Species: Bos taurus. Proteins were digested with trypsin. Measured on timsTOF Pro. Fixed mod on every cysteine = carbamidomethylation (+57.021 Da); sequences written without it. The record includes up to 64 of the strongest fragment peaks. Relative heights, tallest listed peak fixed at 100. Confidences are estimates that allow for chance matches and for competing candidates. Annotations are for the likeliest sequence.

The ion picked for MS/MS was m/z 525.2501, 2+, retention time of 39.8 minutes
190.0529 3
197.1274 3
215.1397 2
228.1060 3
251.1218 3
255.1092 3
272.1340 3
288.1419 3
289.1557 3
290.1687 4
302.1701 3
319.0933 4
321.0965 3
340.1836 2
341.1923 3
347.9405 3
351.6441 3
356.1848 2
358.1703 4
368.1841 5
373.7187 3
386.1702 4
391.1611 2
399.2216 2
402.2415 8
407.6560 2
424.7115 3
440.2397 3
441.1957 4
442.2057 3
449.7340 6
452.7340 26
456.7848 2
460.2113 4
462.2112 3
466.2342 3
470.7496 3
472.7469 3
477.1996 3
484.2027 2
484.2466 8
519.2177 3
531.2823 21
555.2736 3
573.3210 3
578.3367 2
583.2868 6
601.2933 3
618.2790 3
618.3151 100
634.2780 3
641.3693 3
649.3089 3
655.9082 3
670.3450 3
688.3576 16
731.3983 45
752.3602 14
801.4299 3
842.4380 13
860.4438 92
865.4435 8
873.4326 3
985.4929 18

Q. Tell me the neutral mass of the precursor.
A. The m/z less the proton mass (1.00728), all multiplied by 2, is 1048.486 Da.

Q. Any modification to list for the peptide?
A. Yes. Reportable: acetylation on the N-terminus and oxidation on M1.

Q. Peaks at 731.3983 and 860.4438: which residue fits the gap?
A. Gap: 129.0455 | Match: glutamate (E) | Residue mass: 129.0426

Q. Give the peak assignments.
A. 531.28 = y5 | 618.32 = y6 | 731.40 = y7 | 860.44 = y8 | 190.05 = b1 | 319.09 = b2 | 519.22 = b4 | 601.29 = y6-NH3 | 842.44 = y8-H2O

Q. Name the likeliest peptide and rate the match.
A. (+42.01)-M(+15.99)ELSAVGER
Confidence: high, 98%

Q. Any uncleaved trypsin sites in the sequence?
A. No.

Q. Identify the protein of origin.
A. Chromobox 6 (CBX6, A0A3Q1MVW9), residues 1 to 9 (other genes whose proteins hold it: 1).